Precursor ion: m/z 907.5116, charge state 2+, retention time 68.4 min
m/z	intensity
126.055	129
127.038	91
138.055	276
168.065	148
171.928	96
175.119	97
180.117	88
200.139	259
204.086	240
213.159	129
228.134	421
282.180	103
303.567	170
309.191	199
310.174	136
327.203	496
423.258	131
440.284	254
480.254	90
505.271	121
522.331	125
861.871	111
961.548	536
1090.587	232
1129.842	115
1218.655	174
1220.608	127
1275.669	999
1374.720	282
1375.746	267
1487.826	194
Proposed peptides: {"QVVLVGQEPVLFSGSVR": "99%"}
PTMs: none; Elemental formula: C82H136N22O24; Precursor neutral mass: 1813.009 Da
Assignments:
mz,ion
175.119,y1
200.139,a2
213.159,int. VL
228.134,b2
309.191,b3-18
310.174,b3-17
327.203,b3
423.258,b4-17
440.284,b4
505.271,y5
522.331,b5-17
961.548,y9
1090.587,y10
1218.655,y11
1275.669,y12
1487.826,y14

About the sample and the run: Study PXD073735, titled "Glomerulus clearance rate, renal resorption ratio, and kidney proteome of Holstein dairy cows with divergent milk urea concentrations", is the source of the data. Sample: Bos taurus. Sample details: strain: German Holstein; material: kidney cortex and medulla; medium: total mixed ration, 15% crude protein. The proteins underwent trypsin digestion. Mass spectrometer used: Q Exactive HF.